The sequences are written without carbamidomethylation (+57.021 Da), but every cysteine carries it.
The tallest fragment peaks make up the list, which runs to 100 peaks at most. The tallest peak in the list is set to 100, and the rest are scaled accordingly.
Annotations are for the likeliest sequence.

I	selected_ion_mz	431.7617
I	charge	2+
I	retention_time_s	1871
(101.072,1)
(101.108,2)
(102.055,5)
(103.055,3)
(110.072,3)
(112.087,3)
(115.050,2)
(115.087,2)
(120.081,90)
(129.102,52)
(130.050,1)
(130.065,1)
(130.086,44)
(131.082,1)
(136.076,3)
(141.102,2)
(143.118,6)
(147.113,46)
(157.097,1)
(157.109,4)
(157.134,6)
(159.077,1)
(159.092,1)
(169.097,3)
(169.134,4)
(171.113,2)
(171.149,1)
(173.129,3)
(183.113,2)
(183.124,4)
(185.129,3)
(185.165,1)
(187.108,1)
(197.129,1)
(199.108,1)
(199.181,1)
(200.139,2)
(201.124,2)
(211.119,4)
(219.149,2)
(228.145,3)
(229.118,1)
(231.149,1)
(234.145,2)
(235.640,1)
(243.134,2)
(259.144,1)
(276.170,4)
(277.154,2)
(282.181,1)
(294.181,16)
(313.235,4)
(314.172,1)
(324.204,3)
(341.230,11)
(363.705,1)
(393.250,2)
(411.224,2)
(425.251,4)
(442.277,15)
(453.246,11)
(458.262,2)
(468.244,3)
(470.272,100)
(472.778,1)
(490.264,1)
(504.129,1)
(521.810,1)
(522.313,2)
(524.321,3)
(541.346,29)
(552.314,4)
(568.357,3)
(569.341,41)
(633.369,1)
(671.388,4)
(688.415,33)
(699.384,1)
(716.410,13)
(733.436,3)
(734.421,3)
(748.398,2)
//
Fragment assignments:
K immonium: 101.108
E immonium: 102.055
R-NH3 immonium: 112.087
F immonium: 120.081
y1-H2O+: 129.102
y1-NH3+: 130.086
y1+: 147.113
internal-AL-CO: 157.134
internal-AL: 185.129
internal-EV-CO: 201.124
b2-NH3+: 211.119
b2+: 228.145
internal-EV: 229.118
b4++: 235.640
internal-LE: 243.134
b5-H2O++: 276.170
y2-NH3+: 277.154
y2+: 294.181
a3+: 313.235
internal-ALE: 314.172
b3-NH3+: 324.204
b3+: 341.230
y3+: 393.250
a4+: 442.277
b4-NH3+: 453.246
b4+: 470.272
a5+: 541.346
b5-NH3+: 552.314
b5+: 569.341
a6+: 688.415
b6-NH3+: 699.384
b6+: 716.410
Interpretation: RALEVFK (0.98)
Modified residues: none | Precursor mass error: +1.9 ppm | Cleavages seen: 5 of 6 | Protein's organism: Mus musculus | Measured neutral mass: 861.509 Da | Stretches of unproven order: R1-A2

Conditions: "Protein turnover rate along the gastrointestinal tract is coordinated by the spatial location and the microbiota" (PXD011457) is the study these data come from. The sample was sourced from Mus musculus. Recorded for this sample: fraction: SAX fraction pH 11. Enzyme used for proteolysis: trypsin. Note that fragmentation was by HCD.